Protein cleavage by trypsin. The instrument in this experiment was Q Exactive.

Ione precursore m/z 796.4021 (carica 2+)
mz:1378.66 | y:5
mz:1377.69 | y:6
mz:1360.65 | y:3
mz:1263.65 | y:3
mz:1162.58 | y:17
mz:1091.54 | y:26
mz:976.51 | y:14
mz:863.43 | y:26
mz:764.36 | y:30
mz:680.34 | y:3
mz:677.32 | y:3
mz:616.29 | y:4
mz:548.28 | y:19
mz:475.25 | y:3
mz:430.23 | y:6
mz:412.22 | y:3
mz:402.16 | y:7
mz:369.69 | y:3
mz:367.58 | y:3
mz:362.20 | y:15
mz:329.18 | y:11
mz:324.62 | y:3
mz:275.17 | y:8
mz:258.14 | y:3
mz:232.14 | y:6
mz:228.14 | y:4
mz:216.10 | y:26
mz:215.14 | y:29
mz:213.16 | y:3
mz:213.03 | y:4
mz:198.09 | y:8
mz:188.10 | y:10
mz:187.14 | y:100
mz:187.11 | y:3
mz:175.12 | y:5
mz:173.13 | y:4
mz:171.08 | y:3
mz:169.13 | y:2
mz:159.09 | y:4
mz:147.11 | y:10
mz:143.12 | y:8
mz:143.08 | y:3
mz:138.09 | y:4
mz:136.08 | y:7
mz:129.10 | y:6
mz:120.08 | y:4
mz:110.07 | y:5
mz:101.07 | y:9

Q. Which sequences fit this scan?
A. TLNTADIVSEWSQK
Posterior probability: 0.99

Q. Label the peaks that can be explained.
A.
m/z 101.07: immonium Q
m/z 129.10: y1-18
m/z 147.11: y1
m/z 159.09: immonium W
m/z 187.14: a2
m/z 188.10: int. NT-28
m/z 198.09: int. NT-18
m/z 215.14: b2
m/z 216.10: int. NT
m/z 228.14: int. LN
m/z 258.14: y2-17
m/z 275.17: y2
m/z 329.18: b3
m/z 362.20: y3
m/z 402.16: int. NTAD
m/z 412.22: b4-18
m/z 430.23: b4
m/z 548.28: y4
m/z 616.29: b6
m/z 677.32: y5
m/z 680.34: y12-18^2
m/z 764.36: y6
m/z 863.43: y7
m/z 976.51: y8
m/z 1091.54: y9
m/z 1162.58: y10
m/z 1360.65: y12-17

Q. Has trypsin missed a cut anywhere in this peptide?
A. It has none.

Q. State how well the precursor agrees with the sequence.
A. The calculated m/z equals 796.4018; accordingly, the error equals +0.4 ppm.